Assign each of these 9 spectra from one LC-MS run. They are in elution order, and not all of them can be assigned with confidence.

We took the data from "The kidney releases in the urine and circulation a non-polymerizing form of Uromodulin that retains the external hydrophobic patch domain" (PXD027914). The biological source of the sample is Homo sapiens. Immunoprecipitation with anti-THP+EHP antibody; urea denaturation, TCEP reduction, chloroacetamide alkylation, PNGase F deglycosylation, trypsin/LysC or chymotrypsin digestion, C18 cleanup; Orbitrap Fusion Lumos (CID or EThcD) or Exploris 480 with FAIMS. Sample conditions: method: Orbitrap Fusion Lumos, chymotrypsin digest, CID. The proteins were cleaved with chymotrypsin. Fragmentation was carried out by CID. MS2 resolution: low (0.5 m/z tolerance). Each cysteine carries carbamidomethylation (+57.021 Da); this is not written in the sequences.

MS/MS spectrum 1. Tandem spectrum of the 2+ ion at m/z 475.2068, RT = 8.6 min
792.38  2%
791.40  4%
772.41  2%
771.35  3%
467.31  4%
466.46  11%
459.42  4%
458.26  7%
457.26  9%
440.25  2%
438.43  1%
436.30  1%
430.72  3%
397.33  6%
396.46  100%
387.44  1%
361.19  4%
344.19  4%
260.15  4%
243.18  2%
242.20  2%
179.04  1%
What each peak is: y_6(2+) (396.46), precursor-H2O(2+) (466.46), y_6 (791.40), y_7-H2O(2+) (430.72), b_7 (771.35), y_6 M+1 (792.38), b_7 M+1 (772.41), y_3 (436.30), y_1 (179.04)
First choice: ASPEETRC
Estimated confidence: medium, 70%

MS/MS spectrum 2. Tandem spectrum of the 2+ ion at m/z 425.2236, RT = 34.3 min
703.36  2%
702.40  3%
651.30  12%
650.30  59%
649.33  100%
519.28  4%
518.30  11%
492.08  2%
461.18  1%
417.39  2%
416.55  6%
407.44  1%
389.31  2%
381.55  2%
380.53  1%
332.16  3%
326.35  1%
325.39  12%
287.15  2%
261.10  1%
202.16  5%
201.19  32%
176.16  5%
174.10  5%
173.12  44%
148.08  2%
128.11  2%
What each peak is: y_5 (649.33), a_2 (173.12), b_2 (201.19), y_5(2+) (325.39), y_4 (518.30), y_4 M+1 (519.28), b_6 (702.40), b_3 (332.16), y_3 (389.31), b_6 M+1 (703.36), y_1 (148.08), b_4 (461.18)
First choice: SIMEKLE
Estimated confidence: high, 99%
Calculated monoisotopic mass: 848.4314 Da; Precursor mass error: +1.5 ppm; Matched intensity: 67%

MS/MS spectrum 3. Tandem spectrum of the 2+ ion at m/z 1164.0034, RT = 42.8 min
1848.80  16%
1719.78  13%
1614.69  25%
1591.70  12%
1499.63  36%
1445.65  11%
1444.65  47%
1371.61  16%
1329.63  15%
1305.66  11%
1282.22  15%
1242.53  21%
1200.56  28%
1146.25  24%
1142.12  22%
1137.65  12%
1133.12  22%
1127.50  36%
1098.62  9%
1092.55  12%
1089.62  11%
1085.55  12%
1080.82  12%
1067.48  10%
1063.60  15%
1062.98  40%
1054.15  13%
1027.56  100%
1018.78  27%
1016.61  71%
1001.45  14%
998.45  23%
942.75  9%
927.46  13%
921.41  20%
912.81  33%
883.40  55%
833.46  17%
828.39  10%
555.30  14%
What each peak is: y_17(2+) (1027.56), b_18-H2O(2+) (1016.61), y_7 (883.40), b_13 (1444.65), y_18(2+) (1062.98), y_12 (1499.63), y_9 (1127.50), b_11 (1200.56), y_13 (1614.69), y_8 (998.45), y_10 (1242.53), y_15(2+) (921.41), y_11 (1371.61), b_16 (1848.80), b_12 (1329.63), b_15 (1719.78), y_18-H2O(2+) (1054.15), b_10 (1085.55), b_14 (1591.70), b_19(2+) (1089.62), b_13 M+1 (1445.65), b_10-H2O (1067.48), b_8 (828.39)
First choice: TTAPDQVDKEDEDFQESNKM
Estimated confidence: high, 99%
Calculated monoisotopic mass: 2325.9907 Da; Precursor mass error: +0.7 ppm; Matched intensity: 70%

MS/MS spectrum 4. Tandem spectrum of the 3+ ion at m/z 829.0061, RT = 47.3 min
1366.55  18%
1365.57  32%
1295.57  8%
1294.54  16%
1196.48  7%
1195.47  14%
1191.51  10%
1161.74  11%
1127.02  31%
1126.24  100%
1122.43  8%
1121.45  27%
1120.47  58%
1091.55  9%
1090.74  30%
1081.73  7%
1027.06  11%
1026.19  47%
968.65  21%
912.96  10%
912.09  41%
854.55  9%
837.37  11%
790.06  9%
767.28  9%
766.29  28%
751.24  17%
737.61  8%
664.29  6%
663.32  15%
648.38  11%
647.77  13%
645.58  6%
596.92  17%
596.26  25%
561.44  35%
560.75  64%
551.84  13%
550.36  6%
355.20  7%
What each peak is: y_20(2+) (1126.24), y_10(2+) (560.75), y_10 (1120.47), y_18(2+) (1026.19), y_16(2+) (912.09), b_12 (1365.57), y_19(2+) (1090.74), y_6 (766.29), y_10 M+1 (1121.45), y_11(2+) (596.26), y_17(2+) (968.65), b_12 M+1 (1366.55), y_20(3+) or b_14-H2O(2+) (751.24), b_11 (1294.54), b_6 (663.32), b_10 (1195.47), b_11(2+) (647.77), y_7 (837.37), y_21(2+) (1161.74), y_11 (1191.51), y_14(2+) (790.06), y_6 M+1 (767.28), y_15(2+) (854.55), b_11 M+1 (1295.57), b_10 M+1 (1196.48), b_5 (550.36), b_6 M+1 (664.29)
First choice: YAAEDIDECQVAPGEAPTCDHH
Estimated confidence: high, 99%
Calculated monoisotopic mass: 2483.9958 Da; Precursor mass error: +0.3 ppm; Matched intensity: 79%

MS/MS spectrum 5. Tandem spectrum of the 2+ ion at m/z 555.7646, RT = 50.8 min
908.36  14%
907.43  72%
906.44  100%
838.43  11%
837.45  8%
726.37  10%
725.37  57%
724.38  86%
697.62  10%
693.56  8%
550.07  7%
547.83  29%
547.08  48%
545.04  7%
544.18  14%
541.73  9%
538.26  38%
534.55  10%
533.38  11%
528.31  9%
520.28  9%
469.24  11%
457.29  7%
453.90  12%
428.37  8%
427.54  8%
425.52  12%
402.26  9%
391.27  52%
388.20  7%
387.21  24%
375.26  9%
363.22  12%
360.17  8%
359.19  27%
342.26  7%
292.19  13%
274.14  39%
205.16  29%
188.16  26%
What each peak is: b_9 (906.44), y_6 (724.38), b_9 M+1 (907.43), precursor-H2O(2+) (547.08), b_3 (274.14), y_1 (205.16), a_4 (359.19), b_4 (387.21), b_9(2+) (453.90), y_7 (837.45), b_4 M+1 (388.20)
First choice: TGDIPAHDVW
Estimated confidence: medium, 80%

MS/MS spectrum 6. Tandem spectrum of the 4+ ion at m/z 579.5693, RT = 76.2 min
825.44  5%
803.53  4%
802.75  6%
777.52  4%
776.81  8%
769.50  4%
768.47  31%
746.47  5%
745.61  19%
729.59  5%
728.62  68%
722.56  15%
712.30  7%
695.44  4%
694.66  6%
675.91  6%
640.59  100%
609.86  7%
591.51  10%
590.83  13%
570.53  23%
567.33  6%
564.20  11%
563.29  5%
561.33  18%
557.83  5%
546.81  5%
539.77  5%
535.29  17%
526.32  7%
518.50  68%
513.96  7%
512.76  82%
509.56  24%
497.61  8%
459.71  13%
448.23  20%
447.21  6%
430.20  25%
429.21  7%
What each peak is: b_11(2+) (640.59), b_20(3+) (728.62), y_10(2+) (518.50), y_10-H2O(2+) (509.56), b_13(2+) (745.61), b_14(3+) (535.29), b_6 (722.56), b_10(2+) (590.83), b_12(3+) or b_8-H2O(2+) (459.71), b_15(3+) (564.20), y_7 (712.30), y_8 (825.44)
First choice: RVNVRPVDDEVPILSHPTGTL via the M+1 peak
Estimated confidence: high, 99%
Calculated monoisotopic mass: 2313.2441 Da; Matched intensity: 52%

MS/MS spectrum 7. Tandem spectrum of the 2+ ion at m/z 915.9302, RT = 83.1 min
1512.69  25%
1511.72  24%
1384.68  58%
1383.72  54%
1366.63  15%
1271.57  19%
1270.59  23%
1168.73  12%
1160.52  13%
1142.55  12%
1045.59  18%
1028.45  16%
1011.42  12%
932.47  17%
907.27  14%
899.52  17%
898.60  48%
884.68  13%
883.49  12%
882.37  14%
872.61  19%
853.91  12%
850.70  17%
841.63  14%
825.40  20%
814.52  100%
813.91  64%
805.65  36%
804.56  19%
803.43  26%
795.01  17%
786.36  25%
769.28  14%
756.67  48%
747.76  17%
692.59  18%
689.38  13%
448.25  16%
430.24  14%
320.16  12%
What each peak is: b_14(2+) (813.91), b_12 M+1 (1384.68), b_12 (1383.72), b_13(2+) (756.67), y_6 (803.43), b_13 M+1 (1512.69), b_7 (786.36), b_13 (1511.72), b_11 (1270.59), b_11 M+1 (1271.57), y_8 (1045.59), b_12(2+) (692.59), y_7 (932.47), y_13(2+) (795.01), b_9 (1028.45), y_3 (448.25), b_12-NH3 (1366.63), precursor-H2O(2+) (907.27), b_8-NH3 (882.37), y_3-H2O (430.24), b_7-NH3 (769.28), y_9 (1160.52), y_5 (689.38), b_9-NH3 (1011.42), y_2 (320.16), b_10 (1142.55)
First choice: LEEANNDLENKIQDW
Estimated confidence: high, 99%
Calculated monoisotopic mass: 1829.8432 Da; Precursor mass error: +1.5 ppm; Matched intensity: 63%

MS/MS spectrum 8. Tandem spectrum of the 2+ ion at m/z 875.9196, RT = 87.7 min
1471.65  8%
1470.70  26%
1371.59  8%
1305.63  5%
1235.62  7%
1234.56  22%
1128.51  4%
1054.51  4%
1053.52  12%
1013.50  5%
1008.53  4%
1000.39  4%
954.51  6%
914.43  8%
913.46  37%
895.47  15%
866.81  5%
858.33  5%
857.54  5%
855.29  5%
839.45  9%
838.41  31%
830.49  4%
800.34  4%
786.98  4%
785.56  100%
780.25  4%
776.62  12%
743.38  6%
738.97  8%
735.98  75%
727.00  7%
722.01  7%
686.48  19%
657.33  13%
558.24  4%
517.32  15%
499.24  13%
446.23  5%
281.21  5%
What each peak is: b_10 (913.46), y_7 (838.41), b_15 (1470.70), y_11 (1234.56), b_6 (517.32), b_10-H2O (895.47), b_6-H2O (499.24), y_7 M+1 (839.45), b_14 (1371.59), b_10 M+1 (914.43), b_15 M+1 (1471.65), y_11 M+1 (1235.62), b_8 (743.38), y_12 (1305.63), b_5 (446.23), y_2 (281.21), b_12 (1128.51), y_9 (1008.53), b_11 (1000.39), b_9 (800.34)
First choice: VGTGMAPEGISQNEVVY
Estimated confidence: high, 99%
Calculated monoisotopic mass: 1749.8244 Da; Precursor mass error: +0.2 ppm; Matched intensity: 43%

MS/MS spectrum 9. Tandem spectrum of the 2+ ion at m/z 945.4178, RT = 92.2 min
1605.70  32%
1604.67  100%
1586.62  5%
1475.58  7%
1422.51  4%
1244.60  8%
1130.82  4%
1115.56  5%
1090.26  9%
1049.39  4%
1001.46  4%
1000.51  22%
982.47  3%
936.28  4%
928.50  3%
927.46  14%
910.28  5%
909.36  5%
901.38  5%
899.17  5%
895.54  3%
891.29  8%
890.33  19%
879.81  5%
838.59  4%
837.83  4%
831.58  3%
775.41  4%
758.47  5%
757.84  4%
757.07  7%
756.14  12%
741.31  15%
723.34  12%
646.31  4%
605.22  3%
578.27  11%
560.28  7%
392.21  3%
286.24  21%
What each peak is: b_15 (1604.67), b_15 M+1 (1605.70), b_10 (1000.51), y_3 (286.24), y_8 (890.33), b_12 (1244.60), y_8 M+1 (891.29), b_14 (1475.58), b_11 (1115.56), b_9 (901.38), b_15-H2O (1586.62), a_8 (758.47), y_6 (646.31), y_7 (775.41), y_13 (1422.51), b_10 M+1 (1001.46), b_10-H2O (982.47)
First choice: LSPGLGCTDVDECAEPGL
Estimated confidence: fairly high, 90%
Calculated monoisotopic mass: 1888.8183 Da; Precursor mass error: +1.5 ppm; Matched intensity: 64%